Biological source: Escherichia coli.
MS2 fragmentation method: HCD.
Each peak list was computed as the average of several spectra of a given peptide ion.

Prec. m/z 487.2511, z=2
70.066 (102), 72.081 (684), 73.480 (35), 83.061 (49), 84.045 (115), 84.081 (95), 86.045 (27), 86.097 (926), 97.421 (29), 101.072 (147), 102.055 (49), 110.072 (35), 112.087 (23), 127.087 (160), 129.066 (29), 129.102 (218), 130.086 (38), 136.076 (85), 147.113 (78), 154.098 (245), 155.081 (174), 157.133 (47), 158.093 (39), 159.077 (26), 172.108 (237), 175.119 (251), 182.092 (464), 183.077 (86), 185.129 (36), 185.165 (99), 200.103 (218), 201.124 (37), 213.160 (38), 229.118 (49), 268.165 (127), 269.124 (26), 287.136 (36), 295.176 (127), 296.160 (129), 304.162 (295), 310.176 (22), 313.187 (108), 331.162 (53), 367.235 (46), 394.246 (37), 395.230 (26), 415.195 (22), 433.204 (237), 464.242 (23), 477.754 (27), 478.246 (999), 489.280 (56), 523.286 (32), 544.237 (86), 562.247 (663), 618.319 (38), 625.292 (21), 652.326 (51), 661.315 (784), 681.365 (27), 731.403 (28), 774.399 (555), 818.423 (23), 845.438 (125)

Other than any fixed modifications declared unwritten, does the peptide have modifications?
Yes, specifically deamidation on Q6.

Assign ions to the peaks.
72.081 = imm. V | 84.045 = imm. E-H2O | 86.097 = imm. L/I | 101.072 = a1 | 102.055 = imm. E | 112.087 = imm. R-NH3 | 157.133 = internal AI-CO | 158.093 = y1-NH3 | 172.108 = a2 | 175.119 = y1 | 182.092 = b2-H2O | 183.077 = b2-NH3 | 185.129 = internal AI | 185.165 = internal IV-CO | 200.103 = b2 | 201.124 = internal VE-CO | 213.160 = internal IV | 229.118 = internal VE | 287.136 = y2-NH3 | 295.176 = b3-H2O | 296.160 = b3-NH3 | 304.162 = y2 | 313.187 = b3 | 331.162 = y5^2 | 394.246 = b4-H2O | 395.230 = b4-NH3 | 415.195 = y3-H2O | 433.204 = y3 | 478.246 = p-H2O^2 | 523.286 = b5-H2O | 544.237 = y4-H2O | 562.247 = y4 | 652.326 = b6-H2O | 661.315 = y5 | 774.399 = y6 | 845.438 = y7

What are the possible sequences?
1. QAIVEQ[+0.9840]ER | near certain, 99%